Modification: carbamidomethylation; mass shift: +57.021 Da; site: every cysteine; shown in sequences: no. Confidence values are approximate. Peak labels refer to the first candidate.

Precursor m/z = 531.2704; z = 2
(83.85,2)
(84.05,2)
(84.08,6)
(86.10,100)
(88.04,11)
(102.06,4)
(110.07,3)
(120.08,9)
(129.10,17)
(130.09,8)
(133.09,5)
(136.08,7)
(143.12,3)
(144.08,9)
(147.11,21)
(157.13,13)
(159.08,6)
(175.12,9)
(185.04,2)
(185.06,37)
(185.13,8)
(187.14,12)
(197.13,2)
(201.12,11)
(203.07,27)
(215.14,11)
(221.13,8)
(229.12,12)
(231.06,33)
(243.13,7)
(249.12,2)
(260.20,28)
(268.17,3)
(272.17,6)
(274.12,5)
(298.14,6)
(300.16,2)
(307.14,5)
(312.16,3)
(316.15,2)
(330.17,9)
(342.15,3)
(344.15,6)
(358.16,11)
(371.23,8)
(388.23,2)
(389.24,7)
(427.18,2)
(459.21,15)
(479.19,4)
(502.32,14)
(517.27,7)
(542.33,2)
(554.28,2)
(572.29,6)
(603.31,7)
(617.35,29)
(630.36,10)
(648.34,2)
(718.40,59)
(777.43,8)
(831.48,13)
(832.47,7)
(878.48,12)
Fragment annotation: 147.11 (y1 +K) | 260.20 (y2 +I) | 389.24 (y3 +E) | 502.32 (y4 +L) | 617.35 (y5 +D) | 718.40 (y6 +T) | 831.48 (y7 +L) | 231.06 (b2 +DD) | 344.15 (b3 +L) | 129.10 (y1-H2O) | 130.09 (y1-NH3) | 371.23 (y3-H2O) | 427.18 (b4-H2O) | 88.04 (a1) | 203.07 (a2) | 316.15 (a3) | 187.14 (int LT-CO) | 197.13 (int LT-H2O) | 201.12 (int DL-CO) | 215.14 (int LT) | 229.12 (int DL) | 243.13 (int LE) | 312.16 (int DLT-H2O) | 330.17 (int DLT) | 358.16 (int DLE) | 459.21 (int TDLE) | 84.05 (imm. E-H2O) | 84.08 (imm. K-NH3) | 86.10 (imm. L/I) | 102.06 (imm. E)
Plausible peptides:
1) DDLTDLEIK (confidence 99%)
Mods: none; Chemical formula: C45H76N10O19; Matched intensity: 69%; Observed mass: 1060.526 Da

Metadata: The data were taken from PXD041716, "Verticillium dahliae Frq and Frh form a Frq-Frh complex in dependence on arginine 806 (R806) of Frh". Organism of origin: Verticillium dahliae JR2. Recorded for this sample: strain: JR2; material: mycelium; medium: simulated xylem medium; time: 2 days; extract: GFP pull-down eluate. The proteins underwent trypsin digestion. These spectra were measured on Q Exactive HF. Note that fragments of known charge are reported as if singly charged.